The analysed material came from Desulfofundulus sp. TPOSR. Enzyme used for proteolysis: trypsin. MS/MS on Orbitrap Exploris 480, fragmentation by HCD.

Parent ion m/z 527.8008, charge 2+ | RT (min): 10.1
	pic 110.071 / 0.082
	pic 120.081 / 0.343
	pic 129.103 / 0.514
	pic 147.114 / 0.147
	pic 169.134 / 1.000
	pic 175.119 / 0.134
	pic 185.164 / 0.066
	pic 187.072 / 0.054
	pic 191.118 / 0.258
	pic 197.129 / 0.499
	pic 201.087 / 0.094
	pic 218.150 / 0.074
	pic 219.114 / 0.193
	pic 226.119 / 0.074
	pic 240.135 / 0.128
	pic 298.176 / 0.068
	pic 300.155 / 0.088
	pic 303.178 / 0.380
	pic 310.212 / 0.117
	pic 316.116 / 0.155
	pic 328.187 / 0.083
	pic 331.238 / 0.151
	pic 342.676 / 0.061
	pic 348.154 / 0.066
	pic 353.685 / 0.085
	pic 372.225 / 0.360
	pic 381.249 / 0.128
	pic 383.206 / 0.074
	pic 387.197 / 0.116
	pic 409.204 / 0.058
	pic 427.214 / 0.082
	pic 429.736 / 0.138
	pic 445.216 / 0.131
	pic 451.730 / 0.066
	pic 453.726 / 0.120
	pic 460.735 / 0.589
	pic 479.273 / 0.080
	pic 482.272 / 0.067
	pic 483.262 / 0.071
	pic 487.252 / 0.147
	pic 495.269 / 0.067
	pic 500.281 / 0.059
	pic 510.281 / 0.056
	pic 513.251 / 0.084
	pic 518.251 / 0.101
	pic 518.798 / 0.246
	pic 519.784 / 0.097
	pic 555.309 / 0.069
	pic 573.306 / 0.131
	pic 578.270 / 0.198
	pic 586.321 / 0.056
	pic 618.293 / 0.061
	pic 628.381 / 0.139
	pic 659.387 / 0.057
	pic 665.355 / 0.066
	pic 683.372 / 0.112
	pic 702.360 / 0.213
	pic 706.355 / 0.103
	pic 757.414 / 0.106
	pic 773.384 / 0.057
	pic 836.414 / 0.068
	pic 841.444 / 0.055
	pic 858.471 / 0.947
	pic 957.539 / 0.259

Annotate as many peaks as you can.
147.11 = y1 +K, 372.23 = y3 +PQ, 500.28 = y4 +Q, 628.38 = y5 +K, 757.41 = y6 +E, 858.47 = y7 +T, 429.74 = y7(2+), 957.54 = y8 +V, 479.27 = y8(2+), 197.13 = b2 +PV, 298.18 = b3 +T, 427.21 = b4 +E, 555.31 = b5 +K, 683.37 = b6 +Q, 129.10 = y1-H2O, 482.27 = y4-H2O, 483.26 = y4-NH3, 841.44 = y7-NH3, 409.20 = b4-H2O, 665.36 = b6-H2O, 169.13 = a2, 518.80 = precursor-H2O(2+), 226.12 = int. QP, 487.25 = int. TEKQ

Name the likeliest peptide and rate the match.
PVTEKQPQK
Match probability: 99%